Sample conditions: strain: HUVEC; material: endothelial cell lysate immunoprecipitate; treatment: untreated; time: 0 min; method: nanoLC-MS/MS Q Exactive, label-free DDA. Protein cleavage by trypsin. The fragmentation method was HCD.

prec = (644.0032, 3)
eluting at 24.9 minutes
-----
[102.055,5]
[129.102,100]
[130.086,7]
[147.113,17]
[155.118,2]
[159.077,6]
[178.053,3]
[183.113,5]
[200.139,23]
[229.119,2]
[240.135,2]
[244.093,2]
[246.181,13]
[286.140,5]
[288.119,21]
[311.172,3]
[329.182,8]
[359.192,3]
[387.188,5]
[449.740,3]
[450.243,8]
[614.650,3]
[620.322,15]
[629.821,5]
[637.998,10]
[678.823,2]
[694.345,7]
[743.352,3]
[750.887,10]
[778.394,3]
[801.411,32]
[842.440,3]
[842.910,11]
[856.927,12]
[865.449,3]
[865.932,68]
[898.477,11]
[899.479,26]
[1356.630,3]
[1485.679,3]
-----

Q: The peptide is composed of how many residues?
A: 17 residues.

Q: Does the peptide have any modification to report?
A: Affirmative: deamidation on Q3.

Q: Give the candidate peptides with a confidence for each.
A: AKQ(+0.98)TLENERGELANEVK, probability 99%

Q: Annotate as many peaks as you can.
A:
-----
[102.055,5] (imm E)
[129.102,100] (y(1)-H2O)
[130.086,7] (y(1)-NH3)
[147.113,17] (y(1))
[155.118,2] (n/a)
[159.077,6] (n/a)
[178.053,3] (n/a)
[183.113,5] (b(2)-NH3)
[200.139,23] (b(2))
[229.119,2] (internal EV)
[240.135,2] (n/a)
[244.093,2] (internal EN)
[246.181,13] (y(2))
[286.140,5] (n/a)
[288.119,21] (n/a)
[311.172,3] (b(3)-H2O)
[329.182,8] (b(3))
[359.192,3] (internal KQ(+0.98)T)
[387.188,5] (n/a)
[449.740,3] (n/a)
[450.243,8] (n/a)
[614.650,3] (n/a)
[620.322,15] (y(16)(3+))
[629.821,5] (y(11)(2+))
[637.998,10] (precursor-H2O(3+))
[678.823,2] (n/a)
[694.345,7] (y(12)(2+))
[743.352,3] (n/a)
[750.887,10] (y(13)(2+))
[778.394,3] (b(14)(2+))
[801.411,32] (y(14)(2+))
[842.440,3] (n/a)
[842.910,11] (b(15)(2+))
[856.927,12] (y(15)-H2O(2+))
[865.449,3] (n/a)
[865.932,68] (y(15)(2+))
[898.477,11] (n/a)
[899.479,26] (n/a)
[1356.630,3] (n/a)
[1485.679,3] (n/a)
-----